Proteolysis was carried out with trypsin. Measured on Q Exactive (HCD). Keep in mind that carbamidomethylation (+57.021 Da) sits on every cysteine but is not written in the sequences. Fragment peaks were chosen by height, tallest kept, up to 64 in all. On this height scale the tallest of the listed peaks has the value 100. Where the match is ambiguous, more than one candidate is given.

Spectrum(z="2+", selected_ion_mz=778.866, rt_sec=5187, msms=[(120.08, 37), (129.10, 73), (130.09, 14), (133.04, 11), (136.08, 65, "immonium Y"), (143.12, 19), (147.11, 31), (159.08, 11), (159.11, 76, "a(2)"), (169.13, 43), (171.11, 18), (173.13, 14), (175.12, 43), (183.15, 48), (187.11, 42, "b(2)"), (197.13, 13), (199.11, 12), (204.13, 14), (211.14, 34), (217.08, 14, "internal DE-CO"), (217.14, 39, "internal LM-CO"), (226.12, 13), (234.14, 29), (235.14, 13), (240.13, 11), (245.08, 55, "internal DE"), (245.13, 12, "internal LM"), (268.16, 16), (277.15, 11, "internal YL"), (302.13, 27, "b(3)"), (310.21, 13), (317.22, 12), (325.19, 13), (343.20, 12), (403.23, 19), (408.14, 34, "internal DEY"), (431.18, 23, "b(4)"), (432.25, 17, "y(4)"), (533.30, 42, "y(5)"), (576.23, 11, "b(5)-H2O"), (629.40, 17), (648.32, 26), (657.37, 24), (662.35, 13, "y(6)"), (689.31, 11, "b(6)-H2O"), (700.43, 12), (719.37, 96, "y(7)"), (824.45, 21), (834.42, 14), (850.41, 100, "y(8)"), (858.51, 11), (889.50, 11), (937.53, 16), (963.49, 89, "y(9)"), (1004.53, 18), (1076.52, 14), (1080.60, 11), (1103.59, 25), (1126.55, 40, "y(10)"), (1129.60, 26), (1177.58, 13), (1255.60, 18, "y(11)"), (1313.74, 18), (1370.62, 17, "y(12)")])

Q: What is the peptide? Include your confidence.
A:
1. SVDEYLMGETSLRG (0.99)

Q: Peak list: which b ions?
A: b2, b3 and b4.